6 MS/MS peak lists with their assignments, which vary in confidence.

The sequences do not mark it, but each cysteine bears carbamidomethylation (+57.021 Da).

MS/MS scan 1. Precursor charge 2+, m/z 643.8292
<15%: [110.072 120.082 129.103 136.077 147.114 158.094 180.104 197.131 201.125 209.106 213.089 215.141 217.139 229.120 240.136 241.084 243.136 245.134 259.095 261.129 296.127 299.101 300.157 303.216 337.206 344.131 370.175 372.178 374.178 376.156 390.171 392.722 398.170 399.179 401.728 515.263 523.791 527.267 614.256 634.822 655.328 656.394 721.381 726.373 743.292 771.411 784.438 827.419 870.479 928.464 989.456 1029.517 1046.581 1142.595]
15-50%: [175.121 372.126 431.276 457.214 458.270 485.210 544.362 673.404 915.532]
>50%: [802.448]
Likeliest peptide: [Gln->pyro-Glu]-QEMIEELQKR (99%)
What each peak is: 158.094 = y1-NH3; 175.121 = y1; 213.089 = a2; 215.141 = int IE-CO; 217.139 = int MI-CO; 241.084 = b2; 243.136 = int IE; 245.134 = int MI; 259.095 = int EE; 303.216 = y2; 337.206 = y5^2+; 344.131 = a3; 372.126 = b3; 372.178 = int IEE; 374.178 = int EMI; 392.722 = y6-H2O^2+; 401.728 = y6^2+; 431.276 = y3; 457.214 = a4; 458.270 = y7^2+; 485.210 = b4; 523.791 = y8^2+; 544.362 = y4; 614.256 = b5; 634.822 = precursor-H2O^2+; 673.404 = y5; 743.292 = b6; 784.438 = y6-H2O; 802.448 = y6; 915.532 = y7; 1046.581 = y8

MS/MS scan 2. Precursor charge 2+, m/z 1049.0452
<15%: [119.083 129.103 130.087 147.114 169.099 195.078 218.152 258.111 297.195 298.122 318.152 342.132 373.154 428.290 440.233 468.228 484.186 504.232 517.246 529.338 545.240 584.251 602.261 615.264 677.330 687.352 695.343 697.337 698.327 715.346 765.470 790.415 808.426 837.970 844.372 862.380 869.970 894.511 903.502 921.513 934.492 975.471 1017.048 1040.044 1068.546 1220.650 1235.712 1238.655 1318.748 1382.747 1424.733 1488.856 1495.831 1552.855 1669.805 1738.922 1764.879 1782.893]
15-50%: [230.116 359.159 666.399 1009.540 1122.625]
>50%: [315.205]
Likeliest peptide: TQEWGLM[Oxidation]ILDEVHTIPAK (99%)
What each peak is: 129.103 = y1-H2O; 130.087 = y1-NH3; 147.114 = y1; 169.099 = int PA; 218.152 = y2; 230.116 = b2; 258.111 = int QE; 297.195 = y3-H2O; 315.205 = y3; 318.152 = int GLM[Oxidation]; 342.132 = b3-NH3; 359.159 = b3; 373.154 = int EWG; 428.290 = y4; 504.232 = int WGLM[Oxidation]; 517.246 = a4; 529.338 = y5; 545.240 = b4; 584.251 = b5-H2O; 602.261 = b5; 666.399 = y6; 687.352 = a6; 697.337 = b6-H2O; 698.327 = b6-NH3; 715.346 = b6; 765.470 = y7; 837.970 = y15-CH4SO^2+; 844.372 = b7-H2O; 862.380 = b7; 869.970 = y15^2+; 894.511 = y8; 934.492 = y16^2+; 975.471 = b8; 1009.540 = y9; 1017.048 = precursor-CH4SO^2+; 1040.044 = precursor-H2O^2+; 1122.625 = y10; 1235.712 = y11; 1318.748 = y12-CH4SO; 1382.747 = y12; 1488.856 = y14-CH4SO; 1495.831 = y13; 1552.855 = y14; 1669.805 = b14; 1738.922 = y15; 1764.879 = b15-H2O; 1782.893 = b15

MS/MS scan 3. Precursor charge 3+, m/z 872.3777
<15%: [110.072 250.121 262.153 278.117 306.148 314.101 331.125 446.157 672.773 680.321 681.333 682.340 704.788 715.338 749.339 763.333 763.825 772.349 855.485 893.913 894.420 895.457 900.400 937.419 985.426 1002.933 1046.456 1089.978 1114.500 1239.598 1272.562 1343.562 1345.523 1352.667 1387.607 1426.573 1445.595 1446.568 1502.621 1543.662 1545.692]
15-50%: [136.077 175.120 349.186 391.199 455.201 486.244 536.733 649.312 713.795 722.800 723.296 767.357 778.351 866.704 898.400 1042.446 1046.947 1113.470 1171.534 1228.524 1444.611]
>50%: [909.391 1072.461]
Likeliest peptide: RFGTMSSMSGADDTVYMEYHSSR (99%)
What each peak is: 110.072 = immonium H; 136.077 = immonium Y; 175.120 = y1; 262.153 = y2; 306.148 = int FGT; 331.125 = int SGAD; 349.186 = y3; 455.201 = y7^2+; 486.244 = y4; 536.733 = y8^2+; 649.312 = y5; 680.321 = b6; 713.795 = b14-H2O^2+; 722.800 = b14^2+; 723.296 = b14^2+ M+1; 749.339 = b7-H2O; 763.333 = b15-H2O^2+; 763.825 = b15-NH3^2+; 767.357 = b7; 772.349 = b15^2+; 778.351 = y6; 866.704 = precursor-NH3^3+; 898.400 = b8; 909.391 = y7; 985.426 = b9; 1002.933 = y18-H2O^2+; 1042.446 = b10; 1072.461 = y8; 1113.470 = b11; 1171.534 = y9; 1228.524 = b12; 1272.562 = y10; 1343.562 = b13; 1387.607 = y11; 1426.573 = b14-H2O; 1444.611 = b14; 1502.621 = y12; 1543.662 = b15

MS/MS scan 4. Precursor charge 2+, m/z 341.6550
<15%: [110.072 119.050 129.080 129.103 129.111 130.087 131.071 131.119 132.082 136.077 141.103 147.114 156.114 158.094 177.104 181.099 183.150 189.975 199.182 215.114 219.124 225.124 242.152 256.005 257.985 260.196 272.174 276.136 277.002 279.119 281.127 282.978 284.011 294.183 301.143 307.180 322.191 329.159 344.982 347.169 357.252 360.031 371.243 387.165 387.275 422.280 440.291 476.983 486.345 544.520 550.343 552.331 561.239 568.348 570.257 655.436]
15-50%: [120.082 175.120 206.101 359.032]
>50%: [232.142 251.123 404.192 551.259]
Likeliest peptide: MFGN[Deamidated]GR (99%)
What each peak is: 120.082 = immonium F; 158.094 = y1-NH3; 175.120 = y1; 215.114 = y2-NH3; 232.142 = y2; 251.123 = a2; 276.136 = y5^2+; 279.119 = b2; 329.159 = y3-H2O; 347.169 = y3; 387.165 = y4-NH3; 404.192 = y4; 551.259 = y5

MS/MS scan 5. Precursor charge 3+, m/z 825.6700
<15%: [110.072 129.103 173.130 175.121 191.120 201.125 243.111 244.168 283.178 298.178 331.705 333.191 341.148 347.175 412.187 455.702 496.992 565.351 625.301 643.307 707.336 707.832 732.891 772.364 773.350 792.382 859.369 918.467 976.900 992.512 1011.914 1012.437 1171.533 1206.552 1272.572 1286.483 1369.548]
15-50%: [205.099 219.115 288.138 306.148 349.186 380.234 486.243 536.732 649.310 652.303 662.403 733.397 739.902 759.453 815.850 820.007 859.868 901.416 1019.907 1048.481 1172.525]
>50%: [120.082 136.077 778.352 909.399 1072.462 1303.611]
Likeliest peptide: FGTMSSM[Oxidation]SGADDTVYMEYHSSR (75%); FGTM[Oxidation]SSMSGADDTVYMEYHSSR (15%)
What each peak is, assuming the first: 110.072 = immonium H; 120.082 = immonium F; 136.077 = immonium Y; 173.130 = int TV-CO; 175.121 = y1; 201.125 = int TV; 205.099 = b2; 288.138 = b3-H2O; 306.148 = b3; 349.186 = y3; 486.243 = y4; 536.732 = y8^2+; 649.310 = y5; 778.352 = y6; 815.850 = y14^2+; 820.007 = precursor-NH3^3+; 859.369 = y15^2+; 859.868 = y15^2+ M+1; 909.399 = y7; 1019.907 = y18^2+; 1072.462 = y8; 1171.533 = y9; 1272.572 = y10; 1286.483 = b13-H2O

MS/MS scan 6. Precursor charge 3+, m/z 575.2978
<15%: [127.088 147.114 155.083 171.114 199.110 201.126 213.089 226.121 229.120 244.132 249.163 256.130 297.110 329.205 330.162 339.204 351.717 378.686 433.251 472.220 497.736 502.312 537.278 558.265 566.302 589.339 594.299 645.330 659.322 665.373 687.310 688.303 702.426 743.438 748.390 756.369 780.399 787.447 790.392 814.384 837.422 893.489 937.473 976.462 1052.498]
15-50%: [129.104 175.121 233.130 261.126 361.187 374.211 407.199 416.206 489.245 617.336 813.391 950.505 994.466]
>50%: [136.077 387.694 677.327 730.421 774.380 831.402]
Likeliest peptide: LN[Deamidated]KPYIYGPTSQGER (99%)
What each peak is: 127.088 = int GP-CO; 136.077 = immonium Y; 155.083 = int GP; 171.114 = int PT-CO; 175.121 = y1; 199.110 = int PT; 201.126 = a2; 229.120 = b2; 233.130 = int PY-CO; 244.132 = int N[Deamidated]K; 256.130 = int GPT; 261.126 = int PY; 330.162 = y6-H2O^2+; 339.204 = b3-H2O; 361.187 = y3; 374.211 = int PYI; 378.686 = y7-H2O^2+; 387.694 = y7^2+; 407.199 = y8-H2O^2+; 416.206 = y8^2+; 472.220 = y4-NH3; 489.245 = y4; 497.736 = y9^2+; 537.278 = int PYIY; 558.265 = y5-H2O; 589.339 = a5; 594.299 = int PYIYG; 617.336 = b5; 659.322 = y6-H2O; 677.327 = y6; 702.426 = a6; 730.421 = b6; 748.390 = y13^2+; 756.369 = y7-H2O; 774.380 = y7; 813.391 = y8-H2O; 814.384 = y8-NH3; 831.402 = y8; 893.489 = b7; 950.505 = b8; 976.462 = y9-H2O; 994.466 = y9

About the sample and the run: Taxonomy: Homo sapiens. The protease here was trypsin. The spectra were recorded with HCD fragmentation.